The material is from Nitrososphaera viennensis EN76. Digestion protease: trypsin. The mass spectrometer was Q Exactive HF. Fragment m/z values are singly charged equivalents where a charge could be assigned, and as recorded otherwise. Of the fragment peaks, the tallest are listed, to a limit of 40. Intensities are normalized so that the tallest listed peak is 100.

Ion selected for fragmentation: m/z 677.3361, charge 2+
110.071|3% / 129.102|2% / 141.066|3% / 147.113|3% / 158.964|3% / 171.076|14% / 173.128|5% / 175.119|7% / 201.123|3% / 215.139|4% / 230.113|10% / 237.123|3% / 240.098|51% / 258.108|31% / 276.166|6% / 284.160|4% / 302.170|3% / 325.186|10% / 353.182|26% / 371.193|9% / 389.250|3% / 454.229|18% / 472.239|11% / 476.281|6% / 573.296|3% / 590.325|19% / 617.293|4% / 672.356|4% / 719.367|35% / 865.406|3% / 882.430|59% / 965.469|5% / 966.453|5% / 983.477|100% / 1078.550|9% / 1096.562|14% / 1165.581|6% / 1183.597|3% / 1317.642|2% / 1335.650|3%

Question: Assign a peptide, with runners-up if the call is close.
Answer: [+42.0106]-GASLTYENSLTR
Chance of being right: 99%
Alternative assignments: nothing close

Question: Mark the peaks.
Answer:
175.119	y1
276.166	y2
389.250	y3
476.281	y4
590.325	y5
719.367	y6
882.430	y7
983.477	y8
1096.562	y9
1183.597	y10
171.076	b2
258.108	b3
371.193	b4
472.239	b5
573.296	y5-17
865.406	y7-17
965.469	y8-18
966.453	y8-17
1078.550	y9-18
1165.581	y10-18
240.098	b3-18
353.182	b4-18
454.229	b5-18
617.293	b6-18
230.113	a3
173.128	int SL-28
201.123	int SL
215.139	int LT
284.160	int SLT-18
302.170	int SLT

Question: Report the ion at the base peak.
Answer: It is y8 at m/z 983.477: the last 8 residues (TYENSLTR), charge 1+.